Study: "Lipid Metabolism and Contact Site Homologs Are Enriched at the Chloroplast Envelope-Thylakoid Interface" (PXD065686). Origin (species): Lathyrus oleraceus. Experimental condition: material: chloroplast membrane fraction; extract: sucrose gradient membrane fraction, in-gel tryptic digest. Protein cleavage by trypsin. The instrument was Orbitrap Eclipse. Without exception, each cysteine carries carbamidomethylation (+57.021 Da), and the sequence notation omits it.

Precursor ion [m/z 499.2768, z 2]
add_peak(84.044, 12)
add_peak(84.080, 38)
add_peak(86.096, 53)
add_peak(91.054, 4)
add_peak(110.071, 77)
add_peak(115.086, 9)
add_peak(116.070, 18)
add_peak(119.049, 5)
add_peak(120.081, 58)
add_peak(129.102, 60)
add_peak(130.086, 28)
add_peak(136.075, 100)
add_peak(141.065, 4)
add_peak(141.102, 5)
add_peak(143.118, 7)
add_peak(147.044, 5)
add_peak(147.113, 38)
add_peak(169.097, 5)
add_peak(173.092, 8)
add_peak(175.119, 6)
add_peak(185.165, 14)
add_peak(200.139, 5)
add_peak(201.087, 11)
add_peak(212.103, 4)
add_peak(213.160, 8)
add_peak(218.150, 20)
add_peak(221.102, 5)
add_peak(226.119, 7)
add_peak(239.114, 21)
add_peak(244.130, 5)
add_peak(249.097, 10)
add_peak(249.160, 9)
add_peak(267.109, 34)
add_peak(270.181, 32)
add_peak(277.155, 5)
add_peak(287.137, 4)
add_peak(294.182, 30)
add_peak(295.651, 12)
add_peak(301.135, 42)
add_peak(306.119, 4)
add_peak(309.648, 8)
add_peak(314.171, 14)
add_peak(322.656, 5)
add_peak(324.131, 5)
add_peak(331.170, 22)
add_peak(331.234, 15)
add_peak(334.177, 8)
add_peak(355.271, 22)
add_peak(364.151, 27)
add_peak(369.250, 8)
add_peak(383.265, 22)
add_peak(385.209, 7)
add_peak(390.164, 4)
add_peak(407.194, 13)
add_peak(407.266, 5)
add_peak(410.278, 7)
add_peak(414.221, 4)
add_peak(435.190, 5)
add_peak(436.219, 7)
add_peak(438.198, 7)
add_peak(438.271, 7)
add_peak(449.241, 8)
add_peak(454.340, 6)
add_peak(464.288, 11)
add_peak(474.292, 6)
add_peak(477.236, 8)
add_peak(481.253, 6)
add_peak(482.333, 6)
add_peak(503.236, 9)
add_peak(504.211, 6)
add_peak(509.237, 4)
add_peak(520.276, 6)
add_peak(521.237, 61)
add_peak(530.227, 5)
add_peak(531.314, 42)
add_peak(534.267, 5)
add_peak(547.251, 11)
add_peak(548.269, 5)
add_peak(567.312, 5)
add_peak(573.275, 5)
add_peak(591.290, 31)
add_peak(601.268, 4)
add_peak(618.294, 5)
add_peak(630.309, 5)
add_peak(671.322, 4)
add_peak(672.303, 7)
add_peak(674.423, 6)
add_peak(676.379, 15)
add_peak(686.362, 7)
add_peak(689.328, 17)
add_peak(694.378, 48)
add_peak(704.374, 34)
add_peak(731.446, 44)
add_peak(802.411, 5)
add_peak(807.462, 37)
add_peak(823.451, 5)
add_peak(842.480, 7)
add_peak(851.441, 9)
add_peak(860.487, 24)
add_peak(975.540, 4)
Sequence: HEGPLGLFK
ID confidence: 99%
Intensity explained: 43% | Protein's organism: Pisum sativum | Residues whose order the peaks leave open: P4-L5
Peak identities:
84.044 → E-H2O immonium
84.080 → K-NH3 immonium
86.096 → L/I immonium
110.071 → H immonium
120.081 → F immonium
129.102 → y1-H2O
130.086 → y1-NH3
147.113 → y1
239.114 → a2
249.097 → b2-H2O
267.109 → b2
277.155 → y2-NH3
294.182 → y2
306.119 → b3-H2O
324.131 → b3
407.266 → y3
464.288 → y4
534.267 → b5
573.275 → b6-H2O
591.290 → b6
674.423 → y6
676.379 → a7
686.362 → b7-H2O
704.374 → b7
731.446 → y7
823.451 → a8
842.480 → y8-H2O
851.441 → b8
860.487 → y8